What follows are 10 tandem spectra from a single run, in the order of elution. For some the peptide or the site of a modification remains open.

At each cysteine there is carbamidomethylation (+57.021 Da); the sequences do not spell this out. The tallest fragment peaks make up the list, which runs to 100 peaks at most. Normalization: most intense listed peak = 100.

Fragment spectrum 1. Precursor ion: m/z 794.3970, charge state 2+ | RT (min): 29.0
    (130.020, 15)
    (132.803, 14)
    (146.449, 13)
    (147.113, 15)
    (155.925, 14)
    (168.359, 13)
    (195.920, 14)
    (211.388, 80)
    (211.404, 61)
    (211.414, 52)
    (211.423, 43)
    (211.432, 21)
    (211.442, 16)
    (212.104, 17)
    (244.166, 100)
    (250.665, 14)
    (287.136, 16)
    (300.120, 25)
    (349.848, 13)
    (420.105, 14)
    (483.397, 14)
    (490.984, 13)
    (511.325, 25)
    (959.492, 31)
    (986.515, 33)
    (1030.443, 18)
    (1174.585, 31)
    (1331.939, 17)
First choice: GTAGDTVDTTGTPAVPK [90%]
Formula: C66H110N18O27
Calculated mass: 1586.7788 Da
Precursor mass error: +0.4 ppm
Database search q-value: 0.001
Source protein: Slr0442 protein (slr0442, P74375)
Fragment annotation: 147.11 y1 | 244.17 y2 | 511.33 y5 | 986.52 y10 | 287.14 b4 | 212.10 b3-H2O

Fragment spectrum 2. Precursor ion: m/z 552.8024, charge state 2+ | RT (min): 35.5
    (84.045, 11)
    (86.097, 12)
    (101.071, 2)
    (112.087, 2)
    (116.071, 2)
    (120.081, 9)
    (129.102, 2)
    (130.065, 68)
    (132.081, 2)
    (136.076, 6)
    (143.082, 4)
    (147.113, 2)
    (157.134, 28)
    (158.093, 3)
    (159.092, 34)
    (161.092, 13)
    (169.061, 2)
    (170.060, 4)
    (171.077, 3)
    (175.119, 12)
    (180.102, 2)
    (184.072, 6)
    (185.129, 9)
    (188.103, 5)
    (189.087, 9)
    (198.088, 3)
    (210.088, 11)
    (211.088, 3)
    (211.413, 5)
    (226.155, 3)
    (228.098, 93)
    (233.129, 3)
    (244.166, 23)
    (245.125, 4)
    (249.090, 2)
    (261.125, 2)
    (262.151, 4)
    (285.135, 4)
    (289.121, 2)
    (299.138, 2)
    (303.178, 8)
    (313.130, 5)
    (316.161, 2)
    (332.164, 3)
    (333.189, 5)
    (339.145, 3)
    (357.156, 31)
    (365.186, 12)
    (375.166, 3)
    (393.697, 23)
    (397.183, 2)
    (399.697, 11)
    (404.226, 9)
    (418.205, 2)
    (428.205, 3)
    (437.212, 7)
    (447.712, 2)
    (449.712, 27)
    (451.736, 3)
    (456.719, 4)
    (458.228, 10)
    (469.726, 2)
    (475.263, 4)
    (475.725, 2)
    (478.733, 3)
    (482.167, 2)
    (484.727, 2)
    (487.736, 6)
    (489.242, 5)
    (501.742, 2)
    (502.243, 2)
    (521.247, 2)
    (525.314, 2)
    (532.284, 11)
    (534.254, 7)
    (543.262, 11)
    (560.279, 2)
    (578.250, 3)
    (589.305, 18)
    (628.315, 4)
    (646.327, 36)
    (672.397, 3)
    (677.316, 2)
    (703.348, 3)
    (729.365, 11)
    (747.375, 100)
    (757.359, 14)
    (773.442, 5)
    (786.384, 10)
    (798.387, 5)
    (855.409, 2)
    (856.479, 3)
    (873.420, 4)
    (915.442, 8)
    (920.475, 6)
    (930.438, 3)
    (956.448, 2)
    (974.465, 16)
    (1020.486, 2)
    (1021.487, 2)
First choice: AIM(+15.99)TTDLVPK [90%]
Formula: C48H85N11O16S
Calculated mass: 1103.5896 Da
Precursor mass error: +0.5 ppm
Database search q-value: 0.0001
Source protein: Arginine biosynthesis bifunctional protein ArgJ (argJ, P74122)
Fragment annotation: 147.11 y1 | 244.17 y2 | 672.40 y6 | 773.44 y7 | 920.48 y8 | 185.13 b2 | 332.16 b3 | 534.25 b5 | 129.10 y1-H2O | 226.16 y2-H2O | 856.48 y8-CH4SO | 451.74 y8-H2O++ | 157.13 a2 | 86.10 imm. L/I

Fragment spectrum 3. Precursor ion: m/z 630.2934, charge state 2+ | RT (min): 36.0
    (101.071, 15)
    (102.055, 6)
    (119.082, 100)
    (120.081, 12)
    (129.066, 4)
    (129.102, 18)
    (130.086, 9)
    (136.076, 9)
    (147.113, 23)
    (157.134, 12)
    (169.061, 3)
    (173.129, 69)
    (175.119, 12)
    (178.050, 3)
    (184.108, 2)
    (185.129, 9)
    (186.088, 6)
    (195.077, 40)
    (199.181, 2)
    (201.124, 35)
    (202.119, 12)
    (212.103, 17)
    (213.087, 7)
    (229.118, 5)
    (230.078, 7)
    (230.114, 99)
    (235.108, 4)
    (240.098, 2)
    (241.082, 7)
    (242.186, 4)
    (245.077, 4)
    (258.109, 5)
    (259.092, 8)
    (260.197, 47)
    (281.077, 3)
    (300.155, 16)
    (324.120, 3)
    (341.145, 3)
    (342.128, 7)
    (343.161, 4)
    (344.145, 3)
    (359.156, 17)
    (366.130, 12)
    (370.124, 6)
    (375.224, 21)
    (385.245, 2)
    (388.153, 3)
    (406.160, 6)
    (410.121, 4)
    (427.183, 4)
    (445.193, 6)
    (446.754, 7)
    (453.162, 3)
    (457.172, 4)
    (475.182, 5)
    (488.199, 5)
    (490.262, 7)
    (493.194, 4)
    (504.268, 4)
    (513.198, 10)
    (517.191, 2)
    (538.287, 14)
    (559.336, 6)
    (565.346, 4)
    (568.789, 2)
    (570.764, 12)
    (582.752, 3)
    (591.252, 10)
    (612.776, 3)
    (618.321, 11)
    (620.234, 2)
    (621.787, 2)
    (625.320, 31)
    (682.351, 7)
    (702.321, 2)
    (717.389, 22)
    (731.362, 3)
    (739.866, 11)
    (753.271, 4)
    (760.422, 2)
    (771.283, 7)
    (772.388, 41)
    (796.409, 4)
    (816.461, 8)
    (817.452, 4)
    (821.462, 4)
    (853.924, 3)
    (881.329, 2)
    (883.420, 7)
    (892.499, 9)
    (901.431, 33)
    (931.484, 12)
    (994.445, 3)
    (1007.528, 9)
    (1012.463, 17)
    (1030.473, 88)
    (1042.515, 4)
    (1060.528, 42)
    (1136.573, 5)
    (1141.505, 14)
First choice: TQEEFSYDLK [99%]
Formula: C56H82N12O21
Calculated mass: 1258.5717 Da
Precursor mass error: +0.4 ppm
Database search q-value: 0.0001
Source protein: ATP-binding protein (rfbB, P74730)
Fragment annotation: 147.11 y1 | 260.20 y2 | 375.22 y3 | 538.29 y4 | 625.32 y5 | 772.39 y6 | 901.43 y7 | 1030.47 y8 | 230.11 b2 | 359.16 b3 | 488.20 b4 | 129.10 y1-H2O | 130.09 y1-NH3 | 242.19 y2-H2O | 883.42 y7-H2O | 1012.46 y8-H2O | 1141.51 y9-NH3 | 570.76 y9-H2O++ | 212.10 b2-H2O | 213.09 b2-NH3 | 341.15 b3-H2O | 342.13 b3-NH3 | 202.12 a2 | 201.12 int. DL-CO | 229.12 int. DL | 235.11 int. FS | 240.10 int. QE-H2O | 241.08 int. EE-H2O | 258.11 int. QE | 259.09 int. EE | 366.13 int. SYD | 388.15 int. EEF-H2O | 406.16 int. EEF | 493.19 int. EEFS | 513.20 int. FSYD | 101.07 imm. Q | 102.06 imm. E | 120.08 imm. F | 136.08 imm. Y

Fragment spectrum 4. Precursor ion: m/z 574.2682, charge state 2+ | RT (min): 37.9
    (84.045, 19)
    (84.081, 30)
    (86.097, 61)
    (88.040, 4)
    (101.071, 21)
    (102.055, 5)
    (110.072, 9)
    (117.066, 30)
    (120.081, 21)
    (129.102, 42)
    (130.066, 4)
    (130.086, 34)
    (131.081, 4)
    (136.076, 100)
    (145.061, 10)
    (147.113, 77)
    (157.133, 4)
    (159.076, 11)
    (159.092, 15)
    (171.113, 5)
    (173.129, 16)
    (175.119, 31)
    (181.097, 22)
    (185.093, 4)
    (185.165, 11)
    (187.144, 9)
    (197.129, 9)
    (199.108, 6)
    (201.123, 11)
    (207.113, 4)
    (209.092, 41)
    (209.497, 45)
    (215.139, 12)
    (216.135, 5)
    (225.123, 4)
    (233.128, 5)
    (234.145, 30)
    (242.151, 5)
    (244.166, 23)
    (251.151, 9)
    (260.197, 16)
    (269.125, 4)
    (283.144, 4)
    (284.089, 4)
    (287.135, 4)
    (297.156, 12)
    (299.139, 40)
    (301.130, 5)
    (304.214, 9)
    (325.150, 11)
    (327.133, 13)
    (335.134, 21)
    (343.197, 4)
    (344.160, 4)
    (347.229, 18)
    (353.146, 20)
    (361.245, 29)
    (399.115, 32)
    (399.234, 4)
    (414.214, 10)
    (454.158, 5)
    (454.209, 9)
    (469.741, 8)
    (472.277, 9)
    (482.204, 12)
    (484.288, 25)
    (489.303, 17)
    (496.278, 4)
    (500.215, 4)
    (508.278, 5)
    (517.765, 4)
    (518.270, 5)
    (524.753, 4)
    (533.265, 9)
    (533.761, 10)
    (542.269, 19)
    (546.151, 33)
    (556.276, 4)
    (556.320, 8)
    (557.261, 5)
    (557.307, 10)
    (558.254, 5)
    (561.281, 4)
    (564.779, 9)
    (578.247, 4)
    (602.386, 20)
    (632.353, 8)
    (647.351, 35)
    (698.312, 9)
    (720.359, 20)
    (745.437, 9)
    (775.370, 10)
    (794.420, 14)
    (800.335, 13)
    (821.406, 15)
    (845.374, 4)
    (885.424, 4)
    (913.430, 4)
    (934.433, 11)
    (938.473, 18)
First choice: (-17.03)-QGDDM(+15.99)LQTLK [99%]
Formula: C47H78N12O19S
Calculated mass: 1146.5227 Da
Precursor mass error: -0.7 ppm
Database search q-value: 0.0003
Source protein: Trigger factor (tig, Q55511)
Fragment annotation: 147.11 y1 | 260.20 y2 | 361.25 y3 | 489.30 y4 | 602.39 y5 | 284.09 b3 | 399.12 b4 | 546.15 b5 | 129.10 y1-H2O | 130.09 y1-NH3 | 472.28 y4-NH3 | 84.05 a1 | 542.27 precursor-CH4SO++ | 343.20 int. LQT | 84.08 imm. K-NH3 | 86.10 imm. L/I | 88.04 imm. D | 101.07 imm. Q

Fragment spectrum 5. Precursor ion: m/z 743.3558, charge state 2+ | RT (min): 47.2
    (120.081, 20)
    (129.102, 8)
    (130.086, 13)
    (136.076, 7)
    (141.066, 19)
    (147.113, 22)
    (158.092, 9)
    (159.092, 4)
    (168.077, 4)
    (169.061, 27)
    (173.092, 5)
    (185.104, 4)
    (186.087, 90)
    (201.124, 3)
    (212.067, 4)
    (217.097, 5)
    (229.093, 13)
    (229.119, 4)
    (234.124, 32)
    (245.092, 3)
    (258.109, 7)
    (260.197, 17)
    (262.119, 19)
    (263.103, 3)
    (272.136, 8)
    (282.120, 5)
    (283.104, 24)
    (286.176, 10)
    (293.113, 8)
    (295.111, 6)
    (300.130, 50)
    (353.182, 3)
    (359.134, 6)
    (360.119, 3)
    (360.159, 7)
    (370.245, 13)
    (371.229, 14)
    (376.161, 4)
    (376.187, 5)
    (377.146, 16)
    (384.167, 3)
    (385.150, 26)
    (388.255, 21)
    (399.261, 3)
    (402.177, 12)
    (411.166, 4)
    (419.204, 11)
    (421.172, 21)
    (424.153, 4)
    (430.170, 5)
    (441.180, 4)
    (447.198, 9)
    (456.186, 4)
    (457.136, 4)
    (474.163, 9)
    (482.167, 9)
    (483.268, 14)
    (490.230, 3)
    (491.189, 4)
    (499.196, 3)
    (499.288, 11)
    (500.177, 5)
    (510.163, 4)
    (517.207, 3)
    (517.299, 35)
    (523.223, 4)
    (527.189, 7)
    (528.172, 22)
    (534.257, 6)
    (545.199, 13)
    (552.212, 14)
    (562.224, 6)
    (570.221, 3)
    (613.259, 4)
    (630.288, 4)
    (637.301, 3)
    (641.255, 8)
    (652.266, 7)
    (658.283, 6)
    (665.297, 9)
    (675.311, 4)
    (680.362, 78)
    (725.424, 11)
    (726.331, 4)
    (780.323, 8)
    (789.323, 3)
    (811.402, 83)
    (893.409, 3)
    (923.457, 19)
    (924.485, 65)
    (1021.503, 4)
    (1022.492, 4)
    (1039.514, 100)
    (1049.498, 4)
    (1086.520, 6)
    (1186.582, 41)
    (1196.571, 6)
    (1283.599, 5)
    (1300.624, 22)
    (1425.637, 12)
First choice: ANNFDLMYEQIK [99%]
Formula: C66H100N16O21S
Calculated mass: 1484.6970 Da
Precursor mass error: +0.1 ppm
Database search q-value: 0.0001
Source protein: Phosphoribulokinase (prk, P37101)
Fragment annotation: 147.11 y1 | 260.20 y2 | 388.26 y3 | 517.30 y4 | 680.36 y5 | 811.40 y6 | 924.49 y7 | 1039.51 y8 | 1186.58 y9 | 1300.62 y10 | 186.09 b2 | 300.13 b3 | 447.20 b4 | 562.22 b5 | 675.31 b6 | 129.10 y1-H2O | 130.09 y1-NH3 | 370.25 y3-H2O | 371.23 y3-NH3 | 499.29 y4-H2O | 1021.50 y8-H2O | 1022.49 y8-NH3 | 1283.60 y10-NH3 | 168.08 b2-H2O | 169.06 b2-NH3 | 282.12 b3-H2O | 283.10 b3-NH3 | 430.17 b4-NH3 | 545.20 b5-NH3 | 658.28 b6-NH3 | 789.32 b7-NH3 | 158.09 a2 | 272.14 a3 | 419.20 a4 | 201.12 int. DL-CO | 229.09 int. NN | 229.12 int. DL | 234.12 int. NF-CO | 258.11 int. EQ | 262.12 int. NF | 263.10 int. FD | 293.11 int. YE | 295.11 int. MY | 360.16 int. DLM | 376.16 int. NNF | 376.19 int. FDL | 377.15 int. NFD | 421.17 int. YEQ | 424.15 int. MYE | 490.23 int. NFDL | 491.19 int. NNFD | 523.22 int. DLMY | 534.26 int. YEQI | 552.21 int. MYEQ | 120.08 imm. F | 136.08 imm. Y

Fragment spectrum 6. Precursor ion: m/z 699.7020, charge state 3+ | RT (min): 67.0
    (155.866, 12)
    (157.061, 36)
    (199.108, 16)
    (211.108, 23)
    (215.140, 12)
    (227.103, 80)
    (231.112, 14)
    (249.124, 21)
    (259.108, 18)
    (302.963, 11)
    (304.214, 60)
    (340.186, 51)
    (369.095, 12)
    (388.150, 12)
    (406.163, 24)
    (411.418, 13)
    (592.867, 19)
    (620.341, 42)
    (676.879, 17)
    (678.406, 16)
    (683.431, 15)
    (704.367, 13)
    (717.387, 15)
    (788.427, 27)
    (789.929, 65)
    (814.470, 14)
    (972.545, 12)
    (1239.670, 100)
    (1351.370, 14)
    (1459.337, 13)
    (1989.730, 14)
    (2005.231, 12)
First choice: EFEIPELPSEIYSIFRK [90%]
Formula: C99H149N21O29
Calculated mass: 2096.0830 Da
Precursor mass error: +0.6 ppm
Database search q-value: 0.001
Source protein: Sll0441 protein (sll0441, P74688)
Fragment annotation: 1239.67 y10 | 620.34 y10++ | 676.88 y11++ | 789.93 y13++ | 406.16 b3 | 259.11 b2-H2O | 388.15 b3-H2O | 249.12 a2 | 340.19 int. EIP

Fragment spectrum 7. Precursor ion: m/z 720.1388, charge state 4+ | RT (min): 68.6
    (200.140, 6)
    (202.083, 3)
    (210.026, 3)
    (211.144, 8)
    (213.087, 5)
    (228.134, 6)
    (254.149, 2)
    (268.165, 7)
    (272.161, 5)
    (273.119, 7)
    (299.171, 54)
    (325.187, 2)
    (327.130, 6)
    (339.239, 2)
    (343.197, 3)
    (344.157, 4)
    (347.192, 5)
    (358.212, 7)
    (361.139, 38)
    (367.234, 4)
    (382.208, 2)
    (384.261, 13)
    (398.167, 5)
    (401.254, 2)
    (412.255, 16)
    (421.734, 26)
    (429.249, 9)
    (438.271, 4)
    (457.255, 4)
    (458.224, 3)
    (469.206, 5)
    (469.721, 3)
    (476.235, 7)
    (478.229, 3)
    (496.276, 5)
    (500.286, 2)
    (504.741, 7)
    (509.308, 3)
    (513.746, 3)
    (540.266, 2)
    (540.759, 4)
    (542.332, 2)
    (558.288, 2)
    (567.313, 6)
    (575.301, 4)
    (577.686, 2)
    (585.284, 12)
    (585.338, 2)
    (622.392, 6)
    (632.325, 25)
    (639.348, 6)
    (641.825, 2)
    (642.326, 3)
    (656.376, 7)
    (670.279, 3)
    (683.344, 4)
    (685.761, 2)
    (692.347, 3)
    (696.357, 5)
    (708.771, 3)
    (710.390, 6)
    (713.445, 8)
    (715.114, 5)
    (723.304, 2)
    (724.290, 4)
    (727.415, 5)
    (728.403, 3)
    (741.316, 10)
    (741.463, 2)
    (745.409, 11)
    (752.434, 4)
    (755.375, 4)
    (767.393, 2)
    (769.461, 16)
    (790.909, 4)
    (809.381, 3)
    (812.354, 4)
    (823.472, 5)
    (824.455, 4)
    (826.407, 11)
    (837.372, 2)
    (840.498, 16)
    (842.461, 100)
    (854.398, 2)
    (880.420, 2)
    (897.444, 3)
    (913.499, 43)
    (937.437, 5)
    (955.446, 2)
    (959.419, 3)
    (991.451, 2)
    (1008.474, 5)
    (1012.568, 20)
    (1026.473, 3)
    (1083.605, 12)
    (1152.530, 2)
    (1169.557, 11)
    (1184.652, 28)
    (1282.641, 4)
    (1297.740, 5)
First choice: ALNLPLFAPDNAASNAITAVAPLGVEAEK [99%]
Formula: C129H209N33O41
Calculated mass: 2876.5284 Da
Precursor mass error: -0.8 ppm
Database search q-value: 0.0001
Source protein: Soluble hydrogenase 42 kD subunit (sll1559, P74281)
Fragment annotation: 347.19 y3 | 476.24 y4 | 575.30 y5 | 632.33 y6 | 745.41 y7 | 842.46 y8 | 421.73 y8++ | 913.50 y9 | 457.26 y9++ | 1012.57 y10 | 1083.61 y11 | 1184.65 y12 | 1297.74 y13 | 299.17 b3 | 412.26 b4 | 509.31 b5 | 622.39 b6 | 769.46 b7 | 840.50 b8 | 458.22 y4-H2O | 824.46 y8-H2O | 752.43 b7-NH3 | 823.47 b8-NH3 | 384.26 a4 | 741.46 a7 | 200.14 int. LN-CO | 202.08 int. SN | 211.14 int. LP | 213.09 int. PD | 228.13 int. LN | 254.15 int. TAV-H2O | 268.17 int. VAP | 272.16 int. TAV | 273.12 int. ASN | 325.19 int. NLP | 327.13 int. PDN | 343.20 int. TAVA | 344.16 int. NAAS | 358.21 int. PLF | 367.23 int. PLGV | 398.17 int. APDN | 429.25 int. PLFA | 438.27 int. LNLP | 469.21 int. PDNAA | 496.28 int. PLGVE | 567.31 int. PLGVEA

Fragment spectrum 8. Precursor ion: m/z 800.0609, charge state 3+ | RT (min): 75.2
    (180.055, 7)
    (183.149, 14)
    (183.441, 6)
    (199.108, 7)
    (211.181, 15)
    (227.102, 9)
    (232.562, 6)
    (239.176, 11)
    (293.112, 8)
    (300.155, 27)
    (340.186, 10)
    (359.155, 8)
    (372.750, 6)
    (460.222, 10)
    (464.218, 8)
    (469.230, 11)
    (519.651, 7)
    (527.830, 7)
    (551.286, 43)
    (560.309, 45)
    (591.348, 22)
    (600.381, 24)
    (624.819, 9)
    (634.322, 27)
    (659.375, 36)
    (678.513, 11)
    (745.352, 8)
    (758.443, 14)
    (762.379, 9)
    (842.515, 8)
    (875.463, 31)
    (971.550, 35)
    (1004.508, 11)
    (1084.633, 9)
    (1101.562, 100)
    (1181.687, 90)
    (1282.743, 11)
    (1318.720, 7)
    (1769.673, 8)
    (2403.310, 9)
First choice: ADLVTQMVYEFPELQGIMGEK [90%]
Formula: C107H168N24O34S2
Calculated mass: 2397.1596 Da
Precursor mass error: +0.5 ppm
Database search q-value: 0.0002
Source protein: Glycine--tRNA ligase beta subunit (glyS, Q55690)
Fragment annotation: 464.22 y4 | 634.32 y6 | 762.38 y7 | 875.46 y8 | 1004.51 y9 | 1101.56 y10 | 551.29 y10++ | 624.82 y11++ | 300.16 b3 | 745.35 y7-NH3 | 340.19 int. PEL | 460.22 int. VTQM

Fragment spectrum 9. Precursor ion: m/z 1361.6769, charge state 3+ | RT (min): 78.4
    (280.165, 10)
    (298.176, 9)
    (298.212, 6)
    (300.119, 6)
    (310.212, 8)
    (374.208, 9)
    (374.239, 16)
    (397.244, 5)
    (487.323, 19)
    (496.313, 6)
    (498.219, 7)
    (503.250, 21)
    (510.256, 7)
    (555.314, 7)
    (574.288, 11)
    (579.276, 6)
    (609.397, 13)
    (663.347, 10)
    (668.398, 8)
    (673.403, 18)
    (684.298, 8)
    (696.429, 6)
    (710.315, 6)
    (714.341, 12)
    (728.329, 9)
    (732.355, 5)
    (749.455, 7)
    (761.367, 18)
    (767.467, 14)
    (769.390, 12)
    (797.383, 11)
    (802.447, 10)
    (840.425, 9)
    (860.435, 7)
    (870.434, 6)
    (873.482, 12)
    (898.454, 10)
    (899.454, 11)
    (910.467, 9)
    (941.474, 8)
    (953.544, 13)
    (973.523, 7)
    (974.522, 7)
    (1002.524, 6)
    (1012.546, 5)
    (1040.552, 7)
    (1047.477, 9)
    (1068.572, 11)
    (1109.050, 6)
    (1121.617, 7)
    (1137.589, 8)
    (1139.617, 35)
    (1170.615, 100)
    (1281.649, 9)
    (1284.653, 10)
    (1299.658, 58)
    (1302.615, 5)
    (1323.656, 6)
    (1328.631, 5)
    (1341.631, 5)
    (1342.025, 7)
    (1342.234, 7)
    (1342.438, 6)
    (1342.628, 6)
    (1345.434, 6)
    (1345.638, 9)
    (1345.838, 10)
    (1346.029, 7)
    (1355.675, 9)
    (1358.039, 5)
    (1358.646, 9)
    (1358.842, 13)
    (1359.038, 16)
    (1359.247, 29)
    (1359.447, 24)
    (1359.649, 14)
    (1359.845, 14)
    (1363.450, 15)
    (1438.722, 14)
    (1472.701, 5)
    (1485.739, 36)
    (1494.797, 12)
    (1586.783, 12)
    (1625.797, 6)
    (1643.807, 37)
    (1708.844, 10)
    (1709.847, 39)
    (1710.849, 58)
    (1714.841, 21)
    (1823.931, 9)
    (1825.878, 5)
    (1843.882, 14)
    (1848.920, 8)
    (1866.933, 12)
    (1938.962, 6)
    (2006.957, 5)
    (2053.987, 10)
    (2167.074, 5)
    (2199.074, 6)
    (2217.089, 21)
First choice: VVTPVLSAWDAPSDPLSMPLYEAGTWEPAEAEWLINK [99%]
Formula: C189H280N42O57S
Calculated mass: 4082.0023 Da
Precursor mass error: +1.6 ppm
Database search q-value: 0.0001
Source protein: Glucose-6-phosphate 1-dehydrogenase (zwf, P73411)
Fragment annotation: 374.24 y3 | 487.32 y4 | 673.40 y5 | 802.45 y6 | 873.48 y7 | 1002.52 y8 | 1170.62 y10 | 1299.66 y11 | 1485.74 y12 | 1586.78 y13 | 1643.81 y14 | 1714.84 y15 | 1843.88 y16 | 2006.96 y17 | 2217.09 y19 | 1109.05 y19++ | 1472.70 y26++ | 397.24 b4 | 496.31 b5 | 609.40 b6 | 696.43 b7 | 767.47 b8 | 953.54 b9 | 1068.57 b10 | 1139.62 b11 | 1438.72 b14 | 1866.93 b18 | 1281.65 y11-H2O | 1625.80 y14-H2O | 1825.88 y16-H2O | 2199.07 y19-H2O | 749.46 b8-H2O | 1848.92 b18-H2O | 1355.68 precursor-H2O+++ | 280.17 int. VTP-H2O | 298.18 int. VTP | 300.12 int. PSD | 310.21 int. PVL | 374.21 int. PLY | 498.22 int. PAEAE | 503.25 int. PLYE | 510.26 int. PSDPL | 574.29 int. PLYEA | 684.30 int. PAEAEW
Likely interfering peptide: AILAGELDDLPEQAFYLVGDIEEAK (2+), giving 298.21 b3 | 555.31 b6 | 668.40 b7 | 761.37 y7 | 860.44 y8 | 898.45 b9 | 973.52 y9 | 1708.84 y15

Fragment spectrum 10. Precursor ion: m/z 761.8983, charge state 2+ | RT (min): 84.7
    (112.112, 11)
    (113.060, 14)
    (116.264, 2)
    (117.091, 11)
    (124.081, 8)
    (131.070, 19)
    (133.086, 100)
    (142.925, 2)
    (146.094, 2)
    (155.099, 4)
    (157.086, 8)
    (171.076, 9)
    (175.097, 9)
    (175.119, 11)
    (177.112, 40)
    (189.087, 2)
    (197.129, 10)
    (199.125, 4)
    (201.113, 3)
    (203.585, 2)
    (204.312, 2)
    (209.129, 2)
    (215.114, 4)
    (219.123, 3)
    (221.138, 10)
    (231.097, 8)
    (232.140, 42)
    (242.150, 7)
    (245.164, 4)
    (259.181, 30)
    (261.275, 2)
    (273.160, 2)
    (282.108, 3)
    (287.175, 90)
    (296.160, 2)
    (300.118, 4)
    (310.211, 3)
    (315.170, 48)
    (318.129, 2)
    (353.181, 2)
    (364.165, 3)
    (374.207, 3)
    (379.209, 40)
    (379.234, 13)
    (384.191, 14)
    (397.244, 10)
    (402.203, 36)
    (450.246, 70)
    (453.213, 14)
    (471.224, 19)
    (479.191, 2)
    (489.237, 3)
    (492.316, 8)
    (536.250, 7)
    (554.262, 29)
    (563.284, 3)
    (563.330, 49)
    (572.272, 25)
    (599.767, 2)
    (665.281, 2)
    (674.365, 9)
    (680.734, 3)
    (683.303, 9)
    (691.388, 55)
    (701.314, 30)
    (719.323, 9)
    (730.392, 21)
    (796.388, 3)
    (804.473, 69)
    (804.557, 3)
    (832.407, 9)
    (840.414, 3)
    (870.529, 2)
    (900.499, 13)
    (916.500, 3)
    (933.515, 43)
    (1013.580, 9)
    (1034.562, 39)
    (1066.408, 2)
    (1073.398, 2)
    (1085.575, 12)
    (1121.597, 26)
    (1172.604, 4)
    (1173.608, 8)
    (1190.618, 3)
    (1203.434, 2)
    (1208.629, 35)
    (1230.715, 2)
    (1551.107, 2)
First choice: INSSTSLLM(+15.99)ERQK [55%] / INSSSTLLM(+15.99)ERQK [15%]
Fragment annotation (best match): 933.52 y7 | 1121.60 y9 | 1208.63 y10 | 315.17 b3 | 402.20 b4 | 916.50 y7-NH3 | 1190.62 y10-H2O | 384.19 b4-H2O | 572.27 b6-H2O | 287.18 a3 | 374.21 int. LLM(+15.99)

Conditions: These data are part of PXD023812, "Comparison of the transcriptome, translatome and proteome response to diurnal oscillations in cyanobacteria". Sample source (organism): Synechocystis sp. PCC 6803 substr. GT-I. Recorded for this sample: strain: PCC 6803 substrain GT-I; material: cells; medium: BG-11; setting: turbidostat photobioreactor, artificial day-night light regime, 7% CO2. Enzyme: trypsin. Data were collected with HCD fragmentation on Q Exactive HF.